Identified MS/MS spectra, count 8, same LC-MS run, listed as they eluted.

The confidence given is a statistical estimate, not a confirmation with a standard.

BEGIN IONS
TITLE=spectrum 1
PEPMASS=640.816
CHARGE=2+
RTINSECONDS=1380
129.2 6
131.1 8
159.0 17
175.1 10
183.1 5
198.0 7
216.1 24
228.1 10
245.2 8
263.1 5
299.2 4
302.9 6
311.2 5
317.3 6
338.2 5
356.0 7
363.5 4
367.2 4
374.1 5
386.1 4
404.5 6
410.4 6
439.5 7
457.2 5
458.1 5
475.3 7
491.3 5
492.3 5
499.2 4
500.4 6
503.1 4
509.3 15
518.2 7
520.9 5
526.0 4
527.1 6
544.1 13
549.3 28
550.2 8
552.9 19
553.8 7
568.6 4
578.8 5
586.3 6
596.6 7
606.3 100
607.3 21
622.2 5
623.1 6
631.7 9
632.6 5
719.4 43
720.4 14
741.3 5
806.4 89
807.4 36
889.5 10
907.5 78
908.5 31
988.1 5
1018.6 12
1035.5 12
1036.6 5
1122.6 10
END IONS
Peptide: ASSQTSLGGTICR, probability 90%
Protein match: Myomesin-2 (MYOM2, P54296); Species: Homo sapiens
Fragment ions:
ion	m/z
y1	175.1
y4	492.3
y5	549.3
y6	606.3
y7	719.4
y8	806.4
y9	907.5
y10	1035.5
y11	1122.6
b2	159.0
b4	374.1
y9-H2O	889.5
y10-NH3	1018.6
y10-H2O 2+	509.3
y11-H2O 2+	552.9
b3-H2O	228.1
b5-H2O	457.2
b6-H2O	544.1
a2	131.1
parent-H2O 2+	631.7
y5 iso1	550.2
y6 iso1	607.3
y7 iso1	720.4
y8 iso1	807.4
y9 iso1	908.5
y10 iso1	1036.6

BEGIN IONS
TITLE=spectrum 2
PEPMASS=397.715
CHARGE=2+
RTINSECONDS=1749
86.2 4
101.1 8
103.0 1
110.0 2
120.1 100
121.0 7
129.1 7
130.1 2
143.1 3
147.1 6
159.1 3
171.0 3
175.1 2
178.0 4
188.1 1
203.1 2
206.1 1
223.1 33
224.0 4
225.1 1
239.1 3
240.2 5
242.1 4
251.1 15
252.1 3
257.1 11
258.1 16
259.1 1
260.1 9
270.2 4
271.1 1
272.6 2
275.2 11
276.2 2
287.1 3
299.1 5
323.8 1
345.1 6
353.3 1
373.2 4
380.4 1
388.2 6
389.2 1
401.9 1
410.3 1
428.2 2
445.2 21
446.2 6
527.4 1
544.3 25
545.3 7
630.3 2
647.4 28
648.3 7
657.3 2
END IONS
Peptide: FCVGLQK, probability 90%
Protein match: Creatine kinase M-type (CKM, P06732); Species: Homo sapiens
Fragment ions:
ion	m/z
y1	147.1
y2	275.2
y3	388.2
y4	445.2
y5	544.3
y6	647.4
b2	251.1
b6	648.3
y1-H2O	129.1
y2-H2O	257.1
y2-NH3	258.1
y4-NH3	428.2
a2	223.1
immonium L/I	86.2
y4 iso1	446.2
y5 iso1	545.3

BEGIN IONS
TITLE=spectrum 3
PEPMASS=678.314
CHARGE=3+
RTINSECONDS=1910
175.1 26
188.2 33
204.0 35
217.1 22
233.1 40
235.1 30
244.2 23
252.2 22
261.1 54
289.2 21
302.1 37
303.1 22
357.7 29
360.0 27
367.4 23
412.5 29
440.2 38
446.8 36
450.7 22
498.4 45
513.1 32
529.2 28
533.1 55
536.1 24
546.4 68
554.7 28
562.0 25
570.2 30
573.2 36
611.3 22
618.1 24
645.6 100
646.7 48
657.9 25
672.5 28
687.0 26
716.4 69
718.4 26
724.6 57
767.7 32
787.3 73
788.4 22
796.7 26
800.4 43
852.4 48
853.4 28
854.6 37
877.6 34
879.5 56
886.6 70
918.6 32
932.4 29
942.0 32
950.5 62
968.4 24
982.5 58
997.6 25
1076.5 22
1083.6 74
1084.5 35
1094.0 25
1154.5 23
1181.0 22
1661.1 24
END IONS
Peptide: VDKGDSGQYTCYAVNEVGK, probability 90%
Protein match: Titin (TTN, Q8WZ42); Species: Homo sapiens
Fragment ions:
ion	m/z
y2	204.0
y4 2+	217.1
y5	546.4
y7	716.4
y8	879.5
y9	982.5
y10	1083.6
b6 2+	302.1
b8	787.3
b9	950.5
b11	1154.5
y5-NH3	529.2
b9-H2O	932.4
y18 3+ or y6	645.6
parent-H2O 3+	672.5
b8 iso1	788.4
y10 iso1	1084.5

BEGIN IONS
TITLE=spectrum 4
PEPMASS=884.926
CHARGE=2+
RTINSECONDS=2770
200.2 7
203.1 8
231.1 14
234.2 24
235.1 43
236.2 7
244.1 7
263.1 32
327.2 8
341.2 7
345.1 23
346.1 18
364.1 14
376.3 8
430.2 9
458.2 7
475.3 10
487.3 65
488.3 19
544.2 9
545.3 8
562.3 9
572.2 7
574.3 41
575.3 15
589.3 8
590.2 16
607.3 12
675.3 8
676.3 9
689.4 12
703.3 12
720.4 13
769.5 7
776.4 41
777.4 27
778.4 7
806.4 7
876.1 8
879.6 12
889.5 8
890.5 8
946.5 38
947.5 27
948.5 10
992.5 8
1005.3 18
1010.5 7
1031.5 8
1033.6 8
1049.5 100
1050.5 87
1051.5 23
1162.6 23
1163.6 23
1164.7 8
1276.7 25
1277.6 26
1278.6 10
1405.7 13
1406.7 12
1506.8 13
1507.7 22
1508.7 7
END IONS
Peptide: VYTENICGLSDSPGVSK, probability 90%
Protein match: Myosin-binding protein C, fast-type (MYBPC2, Q14324); Species: Homo sapiens
Fragment ions:
ion	m/z
y2	234.2
y5	487.3
y6	574.3
y7	689.4
y8	776.4
y9	889.5
y10	946.5
y11	1049.5
y12	1162.6
y13	1276.7
y14	1405.7
y15	1506.8
b2	263.1
b3	364.1
b5	607.3
b6	720.4
y11-H2O	1031.5
b4-H2O	475.3
b5-H2O	589.3
b5-NH3	590.2
b6-NH3	703.3
b7-NH3	806.4
a2	235.1
a15	1507.7
parent-H2O 2+	876.1
y5 iso1	488.3
y6 iso1	575.3
y10 iso1	947.5
y14 iso1	1406.7

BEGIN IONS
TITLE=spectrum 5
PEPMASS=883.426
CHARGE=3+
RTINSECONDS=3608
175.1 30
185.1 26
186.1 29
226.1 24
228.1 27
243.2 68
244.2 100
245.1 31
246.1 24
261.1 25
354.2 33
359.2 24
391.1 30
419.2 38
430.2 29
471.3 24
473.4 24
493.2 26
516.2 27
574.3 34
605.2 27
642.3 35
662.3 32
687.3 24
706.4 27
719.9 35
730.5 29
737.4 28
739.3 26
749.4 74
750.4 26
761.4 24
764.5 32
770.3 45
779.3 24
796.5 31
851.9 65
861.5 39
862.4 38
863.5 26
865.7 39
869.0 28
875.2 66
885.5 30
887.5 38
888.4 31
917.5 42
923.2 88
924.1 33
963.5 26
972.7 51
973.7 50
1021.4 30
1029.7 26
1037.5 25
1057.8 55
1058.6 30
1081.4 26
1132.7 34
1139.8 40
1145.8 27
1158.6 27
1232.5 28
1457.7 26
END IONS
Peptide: EGGQYGLVAACAAGGQGHAMIVEAYPK, probability 90%
Protein match: Trifunctional enzyme subunit beta, mitochondrial (HADHB, P55084); Species: Homo sapiens
Fragment ions:
ion	m/z
y2	244.2
y6	706.4
y10	1158.6
y14	1457.7
y17 2+	851.9
y18 2+	887.5
y19 2+	923.2
y20 2+	972.7
y22 2+	1057.8
b9	875.2
b6-H2O	574.3
b7-H2O	687.3
b3-H2O or y2-H2O	226.1
y9 or b22 2+	1021.4

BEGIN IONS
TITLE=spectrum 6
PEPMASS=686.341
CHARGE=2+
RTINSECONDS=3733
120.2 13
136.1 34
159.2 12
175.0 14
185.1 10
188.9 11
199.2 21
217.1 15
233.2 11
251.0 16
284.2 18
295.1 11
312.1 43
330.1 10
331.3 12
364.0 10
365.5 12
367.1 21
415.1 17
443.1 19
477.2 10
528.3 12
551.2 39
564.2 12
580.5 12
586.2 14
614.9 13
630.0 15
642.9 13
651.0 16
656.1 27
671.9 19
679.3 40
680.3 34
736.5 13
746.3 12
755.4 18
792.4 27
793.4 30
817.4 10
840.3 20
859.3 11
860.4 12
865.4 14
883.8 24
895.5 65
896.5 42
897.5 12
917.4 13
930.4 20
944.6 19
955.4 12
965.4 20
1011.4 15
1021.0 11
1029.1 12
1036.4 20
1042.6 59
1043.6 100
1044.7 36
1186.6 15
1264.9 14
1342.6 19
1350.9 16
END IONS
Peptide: ESIFCIQYNVR, probability 90%
Protein match: Myosin-1 (MYH1, P12882); Species: Homo sapiens
Fragment ions:
ion	m/z
y1	175.0
y4	551.2
y5	679.3
y6	792.4
y7	895.5
y8	1042.6
b2	217.1
b3	330.1
b4	477.2
b2-H2O	199.2
b3-H2O	312.1
a2	188.9
immonium F	120.2
immonium Y	136.1
y7 iso1	896.5

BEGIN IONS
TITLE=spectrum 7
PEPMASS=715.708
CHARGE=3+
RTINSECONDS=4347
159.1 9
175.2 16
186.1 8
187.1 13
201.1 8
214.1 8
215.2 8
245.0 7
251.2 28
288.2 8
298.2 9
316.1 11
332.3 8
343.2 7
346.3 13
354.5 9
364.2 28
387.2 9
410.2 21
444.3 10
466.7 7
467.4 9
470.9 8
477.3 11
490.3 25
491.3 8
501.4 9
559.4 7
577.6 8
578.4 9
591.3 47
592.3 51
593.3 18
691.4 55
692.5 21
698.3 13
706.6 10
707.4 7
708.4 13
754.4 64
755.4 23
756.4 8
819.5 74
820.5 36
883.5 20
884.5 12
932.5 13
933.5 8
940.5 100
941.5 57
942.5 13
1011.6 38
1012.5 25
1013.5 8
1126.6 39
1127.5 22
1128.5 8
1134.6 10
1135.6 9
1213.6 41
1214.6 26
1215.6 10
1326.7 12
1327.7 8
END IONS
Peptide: LHIIDVQLSDAGEYTCVLR, probability 90%
Protein match: Titin (TTN, Q8WZ42); Species: Homo sapiens
Fragment ions:
ion	m/z
y1	175.2
y2	288.2
y3	387.2
y4	490.3
y5	591.3
y6	754.4
y7	883.5
y8	940.5
y8 2+	470.9
y9	1011.6
y10	1126.6
y11	1213.6
y12	1326.7
b2	251.2
b3	364.2
b4	477.3
b5	592.3
b6	691.4
b7	819.5
b7 2+	410.2
b8	932.5
b8 2+	466.7
b10	1134.6
b9-H2O 2+	501.4
b3-H2O or b6 2+	346.3
y4 iso1	491.3
b5 iso1	593.3
b6 iso1	692.5
y6 iso1	755.4
b7 iso1	820.5
y7 iso1	884.5
b8 iso1	933.5
y8 iso1	941.5
y9 iso1	1012.5
y10 iso1	1127.5
b10 iso1	1135.6
y11 iso1	1214.6
y12 iso1	1327.7

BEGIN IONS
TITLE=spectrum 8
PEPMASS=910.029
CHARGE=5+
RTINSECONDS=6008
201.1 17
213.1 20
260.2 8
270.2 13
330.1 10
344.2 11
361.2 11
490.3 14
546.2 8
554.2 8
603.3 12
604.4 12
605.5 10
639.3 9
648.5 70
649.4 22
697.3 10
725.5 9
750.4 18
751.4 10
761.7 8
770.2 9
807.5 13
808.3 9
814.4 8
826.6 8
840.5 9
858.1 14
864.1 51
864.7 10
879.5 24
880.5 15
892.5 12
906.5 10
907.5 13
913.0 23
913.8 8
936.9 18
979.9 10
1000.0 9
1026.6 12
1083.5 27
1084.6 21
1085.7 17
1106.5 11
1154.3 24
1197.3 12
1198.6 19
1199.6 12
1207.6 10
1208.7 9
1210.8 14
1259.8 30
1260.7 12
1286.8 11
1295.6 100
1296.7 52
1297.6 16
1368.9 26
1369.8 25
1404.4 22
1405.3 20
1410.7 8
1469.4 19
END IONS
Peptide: KLKPESMYETWEDDMDGIHIVAFAEEADPDGFEFLETLK, probability 99%
Monoisotopic mass: 4545.0920 Da; Cleavages seen: 20 of 38; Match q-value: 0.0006; Protein match: Calsequestrin-1 (CASQ1, P31415); Species: Homo sapiens
Fragment ions:
ion	m/z
y2	260.2
y3	361.2
y4	490.3
y5	603.3
y6	750.4
y7	879.5
y8	1026.6
y9	1083.5
y10	1198.6
y11	1295.6
y11 2+	648.5
y12	1410.7
b7	814.4
b9	1106.5
b9 2+	554.2
b10	1207.6
b11 2+	697.3
b16 2+	1000.0
b21 2+	1259.8
b22 3+	864.1
b23 2+	1368.9
b24 2+	1404.4
y3-NH3	344.2
y6 iso1	751.4
y7 iso1	880.5
y9 iso1	1084.6
y10 iso1	1199.6
b10 iso1	1208.7
y11 iso1	1296.7

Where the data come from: Sample origin: Homo sapiens. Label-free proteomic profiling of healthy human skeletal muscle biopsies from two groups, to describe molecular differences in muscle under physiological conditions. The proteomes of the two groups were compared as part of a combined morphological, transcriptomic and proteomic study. Sample details: material: skeletal muscle biopsy; clinical group: healthy (no neuromuscular disorder); extract: whole tissue protein lysate, tryptic digest. Proteolytic enzyme: trypsin. Data were collected with HCD fragmentation on Orbitrap Fusion Lumos. Fragment masses are of low resolution, good to about 0.5 m/z.